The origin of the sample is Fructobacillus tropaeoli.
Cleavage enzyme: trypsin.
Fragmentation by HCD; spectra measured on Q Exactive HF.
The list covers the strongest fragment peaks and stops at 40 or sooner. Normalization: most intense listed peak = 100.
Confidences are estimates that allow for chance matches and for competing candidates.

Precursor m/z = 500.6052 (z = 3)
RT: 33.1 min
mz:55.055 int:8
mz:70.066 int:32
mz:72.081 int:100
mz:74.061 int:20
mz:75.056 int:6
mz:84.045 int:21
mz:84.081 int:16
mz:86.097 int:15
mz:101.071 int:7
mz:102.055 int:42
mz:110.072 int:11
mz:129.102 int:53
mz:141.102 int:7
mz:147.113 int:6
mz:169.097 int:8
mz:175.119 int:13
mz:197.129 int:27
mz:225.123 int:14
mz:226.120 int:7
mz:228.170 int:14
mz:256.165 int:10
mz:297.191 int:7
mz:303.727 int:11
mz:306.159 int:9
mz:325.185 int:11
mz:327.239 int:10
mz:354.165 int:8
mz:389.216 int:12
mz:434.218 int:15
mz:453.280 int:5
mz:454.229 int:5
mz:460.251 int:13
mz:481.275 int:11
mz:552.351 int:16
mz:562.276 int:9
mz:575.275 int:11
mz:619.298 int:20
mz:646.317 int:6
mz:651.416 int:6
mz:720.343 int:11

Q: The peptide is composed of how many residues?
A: 14 residues long.

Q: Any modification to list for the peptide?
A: No.

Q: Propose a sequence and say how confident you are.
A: VKVPAGVETGQQMR
Match probability: 0.99

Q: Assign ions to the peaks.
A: 70.066 P immonium; 72.081 V immonium; 74.061 T immonium; 84.045 E-H2O immonium; 84.081 K-NH3 immonium; 101.071 Q immonium; 102.055 E immonium; 141.102 int. PA-CO; 169.097 int. PA; 175.119 y1; 197.129 int. VP; 226.120 int. PAG; 228.170 b2; 306.159 y2; 325.185 int. VPAG; 327.239 b3; 434.218 y3; 454.229 int. PAGVE; 552.351 b6; 562.276 y4; 619.298 y5; 651.416 b7; 720.343 y6

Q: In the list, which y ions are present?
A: y1, y2, y3, y4, y5 and y6.

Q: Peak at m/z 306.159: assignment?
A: m/z 306.159 is y2: the last 2 residues (MR), charge 1+.

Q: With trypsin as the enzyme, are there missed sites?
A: Yes: after K2 (1 in all).